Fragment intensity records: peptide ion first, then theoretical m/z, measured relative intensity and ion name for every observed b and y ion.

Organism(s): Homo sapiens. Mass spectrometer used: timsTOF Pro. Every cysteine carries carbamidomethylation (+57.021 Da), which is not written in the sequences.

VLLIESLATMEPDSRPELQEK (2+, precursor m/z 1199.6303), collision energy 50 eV
peak 1200.6544 100 "b11", peak 1198.6062 87 "y10", peak 986.5266 85 "y8", peak 213.1598 74 "b2"
peak 1559.7369 62 "y13", peak 404.2140 56 "y3", peak 517.2980 42 "y4", peak 768.4866 40 "b7"
peak 899.4945 37 "y7", peak 655.4025 31 "b6", peak 439.3279 29 "b4", peak 326.2438 25 "b3"
peak 1655.8673 25 "b15", peak 1458.6893 22 "y12", peak 743.3934 14 "y6", peak 568.3705 12 "b5"
peak 1327.6488 12 "y11"

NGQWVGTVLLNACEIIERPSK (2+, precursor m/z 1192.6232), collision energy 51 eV
peak 842.5094 100 "y7", peak 585.2780 88 "b5", peak 487.2987 67 "y4", peak 300.1302 57 "b3"
peak 331.1976 57 "y3", peak 1131.5826 54 "y9", peak 486.2096 40 "b4", peak 642.2994 39 "b6"
peak 971.5520 39 "y8", peak 729.4254 35 "y6", peak 616.3413 26 "y5", peak 1316.6627 25 "y11"
peak 955.4996 24 "b9", peak 842.4155 20 "b8", peak 743.3471 11 "b7"

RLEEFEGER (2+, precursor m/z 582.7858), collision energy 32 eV
peak 990.4527 100 "b8", peak 399.2350 99 "b3", peak 804.3887 74 "b6", peak 361.1830 73 "y3"
peak 861.4101 65 "b7", peak 490.2256 59 "y4", peak 766.3366 59 "y6", peak 528.2776 53 "b4"
peak 637.2940 50 "y5", peak 1008.4633 45 "y8", peak 895.3792 36 "y7", peak 675.3461 10 "b5"

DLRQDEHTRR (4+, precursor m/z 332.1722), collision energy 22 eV
peak 407.2017 100 "y6^2", peak 349.6883 44 "y5^2", peak 471.2310 25 "y7^2", peak 432.2677 22 "y3"
peak 285.1670 19 "y4^2", peak 628.3049 18 "b5", peak 513.2780 15 "b4", peak 385.2194 12 "b3"

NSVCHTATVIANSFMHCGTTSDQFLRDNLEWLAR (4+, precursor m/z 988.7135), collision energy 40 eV
peak 1011.5056 100 "y17^2", peak 598.2402 91 "b5", peak 542.2662 89 "b10^2", peak 577.7848 74 "b11^2"
peak 1260.5387 72 "b23^2", peak 885.9061 61 "b16^2", peak 932.4710 56 "y15^2", peak 780.9177 52 "y12^2"
peak 871.3727 49 "b8", peak 634.8062 44 "b12^2", peak 994.4322 40 "b18^2", peak 1083.5251 32 "b10"
peak 461.1813 26 "b4", peak 678.3223 26 "b13^2", peak 970.4411 25 "b9", peak 1091.5209 25 "y18^2"
peak 699.2879 13 "b6", peak 1016.5160 11 "y8"

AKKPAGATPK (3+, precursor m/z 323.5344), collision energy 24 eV
peak 473.2718 100 "y5", peak 244.1656 83 "y2", peak 553.3456 78 "b6", peak 641.3617 69 "y7"
peak 425.2871 50 "b4", peak 345.2133 47 "y3", peak 624.3828 31 "b7", peak 544.3090 22 "y6"

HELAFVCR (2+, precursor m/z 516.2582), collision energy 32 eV
peak 451.2299 100 "b4", peak 581.2864 47 "y4", peak 697.3668 42 "b6", peak 434.2180 36 "y3"
peak 894.4502 28 "y7"

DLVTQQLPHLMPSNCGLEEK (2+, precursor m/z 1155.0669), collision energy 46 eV
peak 685.3516 100 "b6", peak 1145.6313 48 "b10", peak 1033.4619 43 "y9", peak 429.2344 33 "b4"
peak 798.4356 29 "b7", peak 1276.6719 25 "b11", peak 849.3771 24 "y7", peak 518.2820 22 "y4"

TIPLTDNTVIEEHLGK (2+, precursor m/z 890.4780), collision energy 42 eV
peak 204.1343 100 "y2", peak 1025.5626 86 "y9", peak 1254.6324 85 "y11", peak 924.5149 68 "y8"
peak 312.1918 62 "b3", peak 583.3198 52 "y5", peak 454.2773 51 "y4", peak 1139.6055 45 "y10"
peak 712.3624 36 "y6", peak 1565.8170 33 "y14", peak 317.2183 28 "y3", peak 1468.7642 26 "y13"
peak 825.4465 25 "y7", peak 856.4411 24 "b8", peak 955.5095 24 "b9", peak 1355.6802 14 "y12"

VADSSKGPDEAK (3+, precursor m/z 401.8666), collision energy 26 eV
peak 517.2435 100 "y10^2", peak 416.2140 94 "y8^2", peak 616.2937 86 "y6", peak 744.3887 64 "y7"
peak 218.1499 57 "y2", peak 529.2435 53 "b11^2", peak 459.7300 52 "y9^2", peak 831.4207 46 "y8"
peak 559.2722 41 "y5", peak 347.1925 38 "y3", peak 552.7620 34 "y11^2", peak 462.2195 11 "y4"
peak 588.2988 10 "b6", peak 918.4527 10 "y9"

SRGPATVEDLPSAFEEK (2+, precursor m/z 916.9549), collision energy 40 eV
peak 1026.5215 100 "b10", peak 913.4374 98 "b9", peak 1263.6104 81 "y11", peak 552.2664 76 "y4"
peak 669.3679 74 "b7", peak 276.1554 71 "y2", peak 920.4724 63 "y8", peak 405.1980 45 "y3"
peak 798.4105 44 "b8", peak 623.3035 39 "y5", peak 807.3883 35 "y7", peak 244.1404 18 "b2"

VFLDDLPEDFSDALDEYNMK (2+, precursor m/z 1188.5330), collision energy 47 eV
peak 703.3661 100 "b6", peak 590.2820 97 "b5", peak 555.2595 55 "y4", peak 475.2551 47 "b4"
peak 392.1962 36 "y3", peak 278.1533 35 "y2", peak 247.1441 33 "b2", peak 684.3021 33 "y5"
peak 360.2282 32 "b3", peak 799.3291 31 "y6", peak 912.4131 30 "y7", peak 800.4189 27 "b7"
peak 1185.5093 22 "y10", peak 983.4503 21 "y8", peak 1673.7000 20 "y14", peak 1044.4884 18 "b9"
peak 1332.5776 16 "y11", peak 929.4615 15 "b8", peak 1191.5569 10 "b10", peak 1098.4772 8 "y9"
peak 1278.5889 8 "b11"

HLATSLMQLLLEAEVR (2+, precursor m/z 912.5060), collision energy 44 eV
peak 716.3937 100 "y6", peak 251.1503 72 "b2", peak 322.1874 71 "b3", peak 623.3511 62 "b6"
peak 603.3097 53 "y5", peak 829.4778 50 "y7", peak 1573.8618 48 "y14", peak 274.1874 46 "y2"
peak 510.2671 43 "b5", peak 403.2299 40 "y3", peak 423.2350 36 "b4", peak 942.5618 35 "y8"
peak 474.2671 34 "y4", peak 1070.6205 23 "y9", peak 1201.6609 23 "y10", peak 995.5342 10 "b9"
peak 754.3916 9 "b7", peak 1108.6183 9 "b10", peak 882.4502 8 "b8", peak 1314.7450 8 "y11"

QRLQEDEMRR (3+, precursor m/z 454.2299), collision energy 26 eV
peak 538.7613 100 "y8^2", peak 593.7853 99 "b9^2", peak 353.6687 79 "y5^2", peak 418.1900 56 "y6^2"
peak 706.3301 47 "y5", peak 482.2193 46 "y7^2", peak 462.2606 38 "y3", peak 655.3522 35 "b5"
peak 398.2510 34 "b3", peak 770.3792 27 "b6", peak 296.1552 24 "y4^2", peak 616.8118 21 "y9^2"
peak 591.3032 19 "y4", peak 899.4218 19 "b7", peak 285.1670 10 "b2", peak 526.3096 10 "b4"